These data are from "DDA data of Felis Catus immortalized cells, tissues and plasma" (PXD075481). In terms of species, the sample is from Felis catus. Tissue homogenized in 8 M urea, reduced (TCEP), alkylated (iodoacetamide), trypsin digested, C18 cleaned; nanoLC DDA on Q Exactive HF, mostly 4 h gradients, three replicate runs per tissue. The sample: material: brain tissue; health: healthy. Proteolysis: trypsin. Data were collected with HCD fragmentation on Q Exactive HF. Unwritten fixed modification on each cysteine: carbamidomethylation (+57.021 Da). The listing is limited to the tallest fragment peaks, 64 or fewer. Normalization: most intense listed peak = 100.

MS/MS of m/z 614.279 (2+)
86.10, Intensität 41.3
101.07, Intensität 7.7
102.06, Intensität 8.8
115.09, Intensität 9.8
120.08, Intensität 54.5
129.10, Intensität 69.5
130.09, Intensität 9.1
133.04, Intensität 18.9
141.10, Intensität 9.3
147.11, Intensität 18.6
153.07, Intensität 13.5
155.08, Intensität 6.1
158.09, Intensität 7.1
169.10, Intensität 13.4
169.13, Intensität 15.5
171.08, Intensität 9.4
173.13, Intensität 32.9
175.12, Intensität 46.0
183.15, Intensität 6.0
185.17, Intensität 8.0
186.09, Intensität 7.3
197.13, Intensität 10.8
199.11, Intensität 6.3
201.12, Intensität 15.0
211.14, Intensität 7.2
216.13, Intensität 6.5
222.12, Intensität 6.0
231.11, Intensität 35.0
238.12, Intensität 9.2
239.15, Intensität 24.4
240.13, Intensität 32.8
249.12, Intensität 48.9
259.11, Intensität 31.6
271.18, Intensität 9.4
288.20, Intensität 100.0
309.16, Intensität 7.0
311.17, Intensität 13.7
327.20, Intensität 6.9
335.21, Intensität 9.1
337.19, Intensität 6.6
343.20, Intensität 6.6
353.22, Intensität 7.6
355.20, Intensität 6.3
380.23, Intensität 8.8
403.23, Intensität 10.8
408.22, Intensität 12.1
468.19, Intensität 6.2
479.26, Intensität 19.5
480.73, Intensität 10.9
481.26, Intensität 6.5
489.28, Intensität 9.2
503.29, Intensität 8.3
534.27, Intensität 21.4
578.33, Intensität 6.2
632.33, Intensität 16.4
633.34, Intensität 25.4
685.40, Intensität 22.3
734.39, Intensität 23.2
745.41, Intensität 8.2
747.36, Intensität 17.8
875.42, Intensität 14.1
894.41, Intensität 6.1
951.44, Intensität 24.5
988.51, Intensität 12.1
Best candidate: EFGCTVMDLR (high, 99%)
Mods: only the fixed ones; Elemental formula: C51H82N14O17S2; Theoretical neutral mass: 1226.5424 Da; Matched intensity: 51%; Bond coverage: 8 of 9; Order not fixed by the main ion series: E1-F2
Annotated peaks: 86.10 imm. L/I, 102.06 a1, 120.08 imm. F, 133.04 imm. C(cam), 158.09 y1-NH3, 173.13 TV-CO internal, 175.12 y1, 201.12 TV internal, 231.11 VM internal, 249.12 a2, 259.11 b2-H2O, 271.18 y2-NH3, 288.20 y2, 403.23 y3, 534.27 y4, 633.34 y5, 734.39 y6, 894.41 y7, 951.44 y8